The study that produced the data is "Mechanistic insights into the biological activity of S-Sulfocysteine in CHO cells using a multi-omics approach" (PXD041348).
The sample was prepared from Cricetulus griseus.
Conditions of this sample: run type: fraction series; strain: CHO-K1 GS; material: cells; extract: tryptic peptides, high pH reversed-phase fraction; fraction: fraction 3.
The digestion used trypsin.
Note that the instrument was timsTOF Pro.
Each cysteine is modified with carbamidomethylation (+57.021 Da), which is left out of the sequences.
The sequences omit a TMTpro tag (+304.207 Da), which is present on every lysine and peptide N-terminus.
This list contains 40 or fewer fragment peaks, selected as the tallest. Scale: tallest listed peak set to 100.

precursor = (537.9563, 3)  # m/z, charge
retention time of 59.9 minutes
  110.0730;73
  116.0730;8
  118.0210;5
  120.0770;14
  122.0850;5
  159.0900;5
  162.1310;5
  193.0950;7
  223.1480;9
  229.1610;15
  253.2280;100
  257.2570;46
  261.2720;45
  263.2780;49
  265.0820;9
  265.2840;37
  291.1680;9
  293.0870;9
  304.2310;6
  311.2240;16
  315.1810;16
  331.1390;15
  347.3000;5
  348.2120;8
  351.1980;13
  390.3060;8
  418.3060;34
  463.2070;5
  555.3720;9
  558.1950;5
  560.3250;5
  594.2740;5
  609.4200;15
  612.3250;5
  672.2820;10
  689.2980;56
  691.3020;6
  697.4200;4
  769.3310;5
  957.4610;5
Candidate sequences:
- LHTGPLPEQCR	high
Explained intensity: 27%; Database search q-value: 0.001; Source protein: Mediator of RNA polymerase II transcription subunit 19 (Med19, G3HRH5); Protein positions: 154-164; Organism: Cricetulus griseus
Explained peaks:
  110.0730;73 = imm. H
  116.0730;8 = ?
  118.0210;5 = ?
  120.0770;14 = ?
  122.0850;5 = ?
  159.0900;5 = ?
  162.1310;5 = ?
  193.0950;7 = ?
  223.1480;9 = ?
  229.1610;15 = ?
  253.2280;100 = ?
  257.2570;46 = ?
  261.2720;45 = ?
  263.2780;49 = ?
  265.0820;9 = ?
  265.2840;37 = ?
  291.1680;9 = ?
  293.0870;9 = ?
  304.2310;6 = ?
  311.2240;16 = ?
  315.1810;16 = ?
  331.1390;15 = ?
  347.3000;5 = ?
  348.2120;8 = b4-H2O²⁺
  351.1980;13 = ?
  390.3060;8 = a1
  418.3060;34 = b1
  463.2070;5 = y3
  555.3720;9 = ?
  558.1950;5 = ?
  560.3250;5 = ?
  594.2740;5 = ?
  609.4200;15 = ?
  612.3250;5 = ?
  672.2820;10 = y5-NH3
  689.2980;56 = y5
  691.3020;6 = ?
  697.4200;4 = ?
  769.3310;5 = ?
  957.4610;5 = ?